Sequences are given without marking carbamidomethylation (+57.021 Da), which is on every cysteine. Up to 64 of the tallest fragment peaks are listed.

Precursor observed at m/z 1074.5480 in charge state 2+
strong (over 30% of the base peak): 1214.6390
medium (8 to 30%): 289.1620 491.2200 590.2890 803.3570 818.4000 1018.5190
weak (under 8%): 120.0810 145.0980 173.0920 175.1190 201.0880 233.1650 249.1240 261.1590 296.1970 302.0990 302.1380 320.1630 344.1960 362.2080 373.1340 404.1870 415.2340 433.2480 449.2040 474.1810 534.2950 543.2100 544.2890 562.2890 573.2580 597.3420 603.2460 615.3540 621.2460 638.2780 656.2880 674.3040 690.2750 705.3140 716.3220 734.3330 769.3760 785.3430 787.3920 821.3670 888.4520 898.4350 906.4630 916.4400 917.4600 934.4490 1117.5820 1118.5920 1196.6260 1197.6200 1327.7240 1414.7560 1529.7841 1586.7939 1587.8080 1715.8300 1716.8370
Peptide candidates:
1. IFTAEGDSIPVTVLDVSDNR (prob. 99%)
PTMs: none | Formula: C93H150N24O34 | Error: +3.2 ppm | Matched intensity: 87% | Bond coverage: 18 of 19 | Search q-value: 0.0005 | Protein match: Large ribosomal subunit protein uL3 (rplC, Q2SU27) | Stretches of unproven order: I1-F2
Ions assigned: immonium F (120.0810), internal-TA-CO (145.0980), internal-TA (173.0920), y1 (175.1190), internal-AE (201.0880), a2 (233.1650), internal-FT (249.1240), b2 (261.1590), y2 (289.1620), internal-EGD (302.0990), internal-FTA (320.1630), b3-H2O (344.1960), b3 (362.2080), internal-AEGD (373.1340), y3 (404.1870), b4-H2O (415.2340), b4 (433.2480), internal-FTAE (449.2040), y4 (491.2200), a5 (534.2950), b5 (562.2890), y5-NH3 (573.2580), y5 (590.2890), y6 (705.3140), b7-H2O (716.3220), b7 (734.3330), b8-H2O (803.3570), y7 (818.4000), b8 (821.3670), b9-H2O (916.4400), y8 (917.4600), b9 (934.4490), y9 (1018.5190), y10 (1117.5820), y10 iso1 (1118.5920), y11-H2O (1196.6260), y11-NH3 (1197.6200), y11 (1214.6390), y12 (1327.7240), y13 (1414.7560), y14 (1529.7841), y15 (1586.7939), y15 iso1 (1587.8080), y16 (1715.8300), y16 iso1 (1716.8370)

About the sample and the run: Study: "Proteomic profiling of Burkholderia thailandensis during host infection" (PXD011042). The study covers Homo sapiens and Burkholderia thailandensis. Experimental condition: extract: total lysate (input); fraction: gel band 9. The protease used was trypsin. The mass spectrometer was Q Exactive.